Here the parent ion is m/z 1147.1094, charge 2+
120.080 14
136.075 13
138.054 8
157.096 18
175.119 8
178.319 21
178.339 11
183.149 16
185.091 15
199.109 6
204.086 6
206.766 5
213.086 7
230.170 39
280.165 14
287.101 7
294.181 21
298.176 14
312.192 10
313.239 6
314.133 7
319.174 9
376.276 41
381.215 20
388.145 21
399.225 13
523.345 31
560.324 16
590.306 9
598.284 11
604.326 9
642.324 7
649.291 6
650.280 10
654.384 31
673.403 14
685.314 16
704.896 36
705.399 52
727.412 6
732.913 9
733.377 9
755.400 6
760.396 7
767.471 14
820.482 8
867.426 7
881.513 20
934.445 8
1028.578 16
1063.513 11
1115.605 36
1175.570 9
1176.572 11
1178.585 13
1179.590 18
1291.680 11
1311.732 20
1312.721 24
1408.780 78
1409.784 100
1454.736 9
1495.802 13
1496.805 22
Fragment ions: Imm-F = 120.080, a2 = 157.096, b2 = 185.091, tag ion = 230.170, b3-H2O = 280.165, internal-GND = 287.101, internal-PPV = 294.181, b3 = 298.176, internal-PIT = 312.192, y1 = 376.276, b4-H2O = 381.215, internal-TGND = 388.145, b4 = 399.225, y2 = 523.345, internal-PITGND = 598.284, internal-PPVSFN = 642.324, y3 = 654.384, b7 = 685.314, y10^2 = 704.896, y10^2 M+1 = 705.399, y4 = 767.471, b9-H2O = 867.426, y5 = 881.513, y6 = 1028.578, y7 = 1115.605, b12 = 1178.585, b12 M+1 = 1179.590, y9 = 1311.732, y10 = 1408.780, y10 M+1 = 1409.784, y11 = 1495.802, y11 M+1 = 1496.805
Rank 1: SPITGNDLSPPVSFNLMFK[+229.1629] (0.99)
Calculated monoisotopic mass: 2292.2027 Da; Precursor neutral mass: 2292.204 Da

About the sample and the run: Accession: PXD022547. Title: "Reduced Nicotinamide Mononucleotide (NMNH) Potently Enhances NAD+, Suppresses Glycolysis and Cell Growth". The sample was sourced from Homo sapiens. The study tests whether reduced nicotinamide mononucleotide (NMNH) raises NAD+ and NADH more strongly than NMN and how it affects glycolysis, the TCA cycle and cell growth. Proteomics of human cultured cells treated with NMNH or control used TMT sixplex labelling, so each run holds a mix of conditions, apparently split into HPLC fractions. Conditions of this sample: material: cultured cells. Protease for the digest: trypsin. Recorded with HCD fragmentation (instrument: Orbitrap Fusion Lumos).